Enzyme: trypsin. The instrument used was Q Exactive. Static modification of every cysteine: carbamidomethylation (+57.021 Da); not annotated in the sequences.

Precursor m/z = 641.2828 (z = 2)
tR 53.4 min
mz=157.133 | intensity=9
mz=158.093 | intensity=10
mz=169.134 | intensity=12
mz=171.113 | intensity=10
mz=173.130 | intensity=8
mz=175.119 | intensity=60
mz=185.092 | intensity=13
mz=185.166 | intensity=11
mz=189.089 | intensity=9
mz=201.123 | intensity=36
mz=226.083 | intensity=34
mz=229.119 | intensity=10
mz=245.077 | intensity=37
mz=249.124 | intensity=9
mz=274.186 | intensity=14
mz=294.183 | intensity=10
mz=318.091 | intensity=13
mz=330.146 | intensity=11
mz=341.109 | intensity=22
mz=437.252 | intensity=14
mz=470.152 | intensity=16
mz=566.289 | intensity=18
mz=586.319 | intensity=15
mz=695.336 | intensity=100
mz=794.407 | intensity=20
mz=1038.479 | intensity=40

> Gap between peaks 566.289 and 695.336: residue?
Taking the difference yields 129.047, in agreement with glutamate (E), residue mass 129.043.

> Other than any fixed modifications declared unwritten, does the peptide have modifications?
No reportable modification.

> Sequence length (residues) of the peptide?
10 residues long.

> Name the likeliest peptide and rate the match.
{"ENDEVEEYVR": "99%"}

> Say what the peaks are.
y5+ 695.34, y1+ 175.12, y8+ 1038.48, int DE 245.08, int EV-CO 201.12, b2-H2O+ 226.08, b3-H2O+ 341.11, y6+ 794.41, y4+ 566.29, b4-H2O+ 470.15, y3+ 437.25, y2+ 274.19, int EV 229.12, y1-NH3+ 158.09